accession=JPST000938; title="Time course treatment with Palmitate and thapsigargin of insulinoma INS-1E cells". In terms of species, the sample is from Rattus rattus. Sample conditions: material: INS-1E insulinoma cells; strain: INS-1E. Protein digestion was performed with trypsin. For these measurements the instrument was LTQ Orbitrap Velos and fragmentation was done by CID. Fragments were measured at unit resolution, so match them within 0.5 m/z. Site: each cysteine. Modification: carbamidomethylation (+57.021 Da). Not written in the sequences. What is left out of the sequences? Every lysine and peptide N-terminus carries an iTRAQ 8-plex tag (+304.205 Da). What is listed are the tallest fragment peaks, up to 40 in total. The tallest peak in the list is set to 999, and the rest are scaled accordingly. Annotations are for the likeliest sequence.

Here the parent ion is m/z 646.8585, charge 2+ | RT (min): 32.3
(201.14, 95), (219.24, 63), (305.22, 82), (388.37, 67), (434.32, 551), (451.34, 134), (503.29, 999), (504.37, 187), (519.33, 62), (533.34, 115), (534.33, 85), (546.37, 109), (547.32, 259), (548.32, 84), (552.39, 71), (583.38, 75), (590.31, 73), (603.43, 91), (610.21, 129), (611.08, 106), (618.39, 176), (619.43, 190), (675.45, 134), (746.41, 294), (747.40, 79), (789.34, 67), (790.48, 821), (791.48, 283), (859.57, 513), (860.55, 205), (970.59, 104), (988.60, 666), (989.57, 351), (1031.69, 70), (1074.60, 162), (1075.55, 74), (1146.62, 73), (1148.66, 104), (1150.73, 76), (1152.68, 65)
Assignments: 503.29 = y4+; 618.39 = y5+; 746.41 = y6+; 859.57 = y7+; 434.32 = b1+; 547.32 = b2+; 675.45 = b3+; 790.48 = b4+; 1031.69 = b6+; 519.33 = a2+; 504.37 = y4+ M+1; 548.32 = b2+ M+1; 747.40 = y6+ M+1; 791.48 = b4+ M+1; 860.55 = y7+ M+1
Match: EIQDLQSR (0.90); alternatively ELQDIQSR (0.10)
PTMs: only the fixed ones; Formula: C47[13C]7H93N16[15N]O19; Error: -1.1 ppm; Bond coverage: 5 of 7; Residues whose order the peaks leave open: L5-Q6, S7-R8